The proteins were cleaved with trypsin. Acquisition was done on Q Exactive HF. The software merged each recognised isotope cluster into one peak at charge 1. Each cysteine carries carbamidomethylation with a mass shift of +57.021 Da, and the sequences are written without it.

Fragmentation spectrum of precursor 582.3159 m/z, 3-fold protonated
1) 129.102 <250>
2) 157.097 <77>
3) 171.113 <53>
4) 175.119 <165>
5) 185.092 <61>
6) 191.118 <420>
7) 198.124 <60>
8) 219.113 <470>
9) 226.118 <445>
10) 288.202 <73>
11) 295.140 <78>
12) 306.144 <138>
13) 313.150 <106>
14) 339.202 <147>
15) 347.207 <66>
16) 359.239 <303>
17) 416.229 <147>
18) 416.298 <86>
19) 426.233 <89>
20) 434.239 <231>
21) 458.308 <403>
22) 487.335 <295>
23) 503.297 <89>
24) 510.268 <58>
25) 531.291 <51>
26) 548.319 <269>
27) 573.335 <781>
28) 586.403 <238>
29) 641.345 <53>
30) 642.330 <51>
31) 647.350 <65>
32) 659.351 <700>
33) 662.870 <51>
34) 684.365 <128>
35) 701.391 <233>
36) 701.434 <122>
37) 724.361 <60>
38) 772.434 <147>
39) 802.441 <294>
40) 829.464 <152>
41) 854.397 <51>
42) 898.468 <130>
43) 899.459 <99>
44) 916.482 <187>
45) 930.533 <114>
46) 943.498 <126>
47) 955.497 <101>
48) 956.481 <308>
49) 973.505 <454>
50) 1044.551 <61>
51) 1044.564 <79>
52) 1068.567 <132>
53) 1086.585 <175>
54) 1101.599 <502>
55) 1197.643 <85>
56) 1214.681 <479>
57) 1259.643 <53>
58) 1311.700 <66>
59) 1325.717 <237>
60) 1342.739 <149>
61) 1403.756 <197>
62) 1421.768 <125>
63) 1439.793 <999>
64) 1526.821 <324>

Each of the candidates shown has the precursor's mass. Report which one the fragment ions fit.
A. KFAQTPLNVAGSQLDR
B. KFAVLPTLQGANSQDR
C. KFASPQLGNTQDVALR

C, i.e. KFASPQLGNTQDVALR.

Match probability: 0.99
Annotated peaks:
  157.097 SP-CO internal
  171.113 LG internal
  175.119 y1
  185.092 SP internal
  191.118 FA-CO internal
  198.124 PQ-CO internal
  219.113 FA internal
  226.118 PQ internal
  288.202 y2
  295.140 SPQ-H2O internal
  306.144 FAS internal
  313.150 SPQ internal
  339.202 PQL internal
  347.207 b3
  359.239 y3
  416.229 b4-H2O
  426.233 SPQL internal
  434.239 b4
  458.308 y4
  503.297 a5
  510.268 PQLGN internal
  531.291 b5
  573.335 y5
  641.345 b6-H2O
  642.330 b6-NH3
  647.350 y12-H2O^2
  659.351 b6
  684.365 y6-NH3
  701.391 y6
  772.434 b7
  802.441 y7
  898.468 y8-H2O
  899.459 y8-NH3
  916.482 y8
  943.498 b9
  955.497 y9-H2O
  956.481 y9-NH3
  973.505 y9
  1044.551 b10
  1086.585 y10
  1311.700 y12